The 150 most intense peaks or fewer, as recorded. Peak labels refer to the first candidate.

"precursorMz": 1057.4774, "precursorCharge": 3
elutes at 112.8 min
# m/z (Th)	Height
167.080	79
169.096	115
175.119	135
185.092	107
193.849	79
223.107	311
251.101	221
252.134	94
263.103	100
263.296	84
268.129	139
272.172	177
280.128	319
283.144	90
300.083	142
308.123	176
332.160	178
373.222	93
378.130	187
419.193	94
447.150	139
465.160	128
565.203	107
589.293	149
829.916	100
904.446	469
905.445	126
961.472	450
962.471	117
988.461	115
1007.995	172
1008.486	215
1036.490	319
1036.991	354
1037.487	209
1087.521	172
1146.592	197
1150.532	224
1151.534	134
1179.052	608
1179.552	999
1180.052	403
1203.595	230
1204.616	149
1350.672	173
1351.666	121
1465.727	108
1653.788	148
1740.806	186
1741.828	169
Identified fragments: y1 (175.119) | y2 (272.172) | y3 (373.222) | y5 (589.293) | y8 (904.446) | y10 (1146.592) | y11 (1203.595) | y12 (1350.672) | y13 (1465.727) | y15 (1653.788) | y16 (1740.806) | y19^2+ (1036.490) | y22^2+ (1179.052) | b2 (251.101) | a2 (223.107) | internal-PS-H2O (167.080) | internal-PA (169.096) | internal-PS (185.092) | internal-FD (263.103) | internal-PAY (332.160) | internal-FDD (378.130) | internal-PAYS (419.193) | internal-FDDS (465.160) | y8 iso1 (905.445) | y19^2+ iso1 (1036.991) | y19^2+ iso2 (1037.487) | y22^2+ iso1 (1179.552) | y22^2+ iso2 (1180.052) | y12 iso1 (1351.666)
Best match: SYFDDSVPSTPAYSTSDFGGK(cam)PFASETPR
Est. probability: 60%
Not ruled out: SYFDDSVPSTPAYSTSDFGGKPFASE(cam)TPR 5%; something unlisted 35%
Too few site-determining ions to place the modification firmly.
Observed mass: 3169.410 Da

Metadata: Derived from Arabidopsis thaliana. Proteins were digested with trypsin.